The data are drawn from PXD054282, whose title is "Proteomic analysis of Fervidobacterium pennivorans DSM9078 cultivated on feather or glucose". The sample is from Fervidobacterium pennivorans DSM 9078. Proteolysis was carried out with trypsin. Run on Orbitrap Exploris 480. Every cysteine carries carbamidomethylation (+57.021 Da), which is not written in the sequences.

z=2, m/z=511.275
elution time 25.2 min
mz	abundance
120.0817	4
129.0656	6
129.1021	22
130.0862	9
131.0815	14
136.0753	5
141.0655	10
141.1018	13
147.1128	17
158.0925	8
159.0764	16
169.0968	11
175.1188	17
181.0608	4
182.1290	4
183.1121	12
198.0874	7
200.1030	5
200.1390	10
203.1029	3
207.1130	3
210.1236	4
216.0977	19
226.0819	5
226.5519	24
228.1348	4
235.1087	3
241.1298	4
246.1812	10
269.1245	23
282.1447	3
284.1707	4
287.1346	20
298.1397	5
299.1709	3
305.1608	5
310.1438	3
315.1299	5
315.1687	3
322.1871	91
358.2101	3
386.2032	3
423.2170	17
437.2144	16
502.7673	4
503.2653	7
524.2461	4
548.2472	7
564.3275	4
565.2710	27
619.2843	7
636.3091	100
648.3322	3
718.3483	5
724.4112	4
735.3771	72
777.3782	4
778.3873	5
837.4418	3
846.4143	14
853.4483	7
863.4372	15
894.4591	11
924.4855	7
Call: PAENAAIAHK 0.75; or other 0.25
Peak identities:
| m/z | ion |
|---|---|
| 129.1021 | y1-H2O |
| 130.0862 | y1-NH3 |
| 141.1018 | a2 |
| 147.1128 | y1 |
| 169.0968 | b2 |
| 284.1707 | y2 |
| 298.1397 | b3 |
| 502.7673 | prec-NH3++ |
| 724.4112 | y7 |
| 853.4483 | y8 |
| 924.4855 | y9 |